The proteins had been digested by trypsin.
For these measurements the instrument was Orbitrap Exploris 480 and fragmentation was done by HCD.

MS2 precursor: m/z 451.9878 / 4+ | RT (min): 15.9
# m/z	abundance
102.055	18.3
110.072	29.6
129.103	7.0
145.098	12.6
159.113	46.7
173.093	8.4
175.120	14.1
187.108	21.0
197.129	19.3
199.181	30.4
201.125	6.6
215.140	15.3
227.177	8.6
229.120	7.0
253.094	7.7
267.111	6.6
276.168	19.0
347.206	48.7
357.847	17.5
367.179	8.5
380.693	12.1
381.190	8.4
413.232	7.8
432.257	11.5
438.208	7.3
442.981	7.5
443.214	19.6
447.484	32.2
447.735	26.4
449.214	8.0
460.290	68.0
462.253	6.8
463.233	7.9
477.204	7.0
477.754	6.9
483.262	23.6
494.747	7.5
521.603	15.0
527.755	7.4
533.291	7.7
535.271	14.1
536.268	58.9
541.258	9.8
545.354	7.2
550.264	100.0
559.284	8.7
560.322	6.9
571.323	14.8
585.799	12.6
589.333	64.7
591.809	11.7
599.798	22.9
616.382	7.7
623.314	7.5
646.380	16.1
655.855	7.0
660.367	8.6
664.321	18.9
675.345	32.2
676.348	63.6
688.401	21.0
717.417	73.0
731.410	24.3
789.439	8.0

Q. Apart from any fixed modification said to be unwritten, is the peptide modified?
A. Modifications to report: none.

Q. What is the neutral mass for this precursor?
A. Subtract 1.00728 from the m/z and multiply the result by 4: 1803.922 Da.

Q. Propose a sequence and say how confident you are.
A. ELDHKLDEHVELATR (0.99)

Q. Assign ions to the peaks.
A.
  175.120 y1
  276.168 y2
  347.206 y3
  460.290 y4
  589.333 y5
  688.401 y6
  413.232 y7²⁺
  477.754 y8²⁺
  535.271 y9²⁺
  591.809 y10²⁺
  655.855 y11²⁺
  483.262 y12³⁺
  521.603 y13³⁺
  623.314 b5
  449.214 b11³⁺
  571.323 y5-H2O
  477.204 b4-H2O
  550.264 b9-H2O²⁺
  599.798 b10-H2O²⁺
  664.321 b11-H2O²⁺
  102.055 a1
  215.140 a2
  447.484 precursor-H2O⁴⁺
  447.735 precursor-NH3⁴⁺
  145.098 int. AT-CO
  173.093 int. AT
  201.125 int. LD-CO
  229.120 int. LD
  253.094 int. DH
  267.111 int. EH
  381.190 int. DHK
  110.072 H immonium

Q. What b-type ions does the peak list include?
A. b5 and b11.

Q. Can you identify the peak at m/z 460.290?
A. m/z 460.290 represents y4, namely the last 4 residues (LATR), charge 1+.

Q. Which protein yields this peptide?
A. Phosphoenolpyruvate synthase (DVU_1833, Q72B07, Nitratidesulfovibrio vulgaris), residues 715 to 729.